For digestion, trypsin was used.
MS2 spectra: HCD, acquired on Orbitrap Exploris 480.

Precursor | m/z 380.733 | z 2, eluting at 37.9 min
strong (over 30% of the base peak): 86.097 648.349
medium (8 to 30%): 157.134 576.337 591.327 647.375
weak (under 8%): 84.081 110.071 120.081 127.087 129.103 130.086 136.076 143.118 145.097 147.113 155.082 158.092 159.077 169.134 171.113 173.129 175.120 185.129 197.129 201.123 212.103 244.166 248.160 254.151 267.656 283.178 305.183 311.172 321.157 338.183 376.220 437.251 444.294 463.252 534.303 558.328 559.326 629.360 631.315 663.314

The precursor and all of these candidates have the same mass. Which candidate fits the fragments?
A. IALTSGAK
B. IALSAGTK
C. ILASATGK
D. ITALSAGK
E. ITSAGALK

Candidate B. b and y ions that find a matching peak: 5 for A, 8 for B, 5 for C, 2 for D and 2 for E.

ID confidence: 99%
Assigned peaks:
y1 147.113
y2 248.160
y3 305.183
y4 376.220
y5 463.252
y6 576.337
y7 647.375
b2 185.129
y1-H2O 129.103
y1-NH3 130.086
y6-H2O 558.328
y7-H2O 629.360
a2 157.134
int. SA 159.077
int. LS-CO 173.129
int. LS 201.123
imm K-NH3 84.081
imm L/I 86.097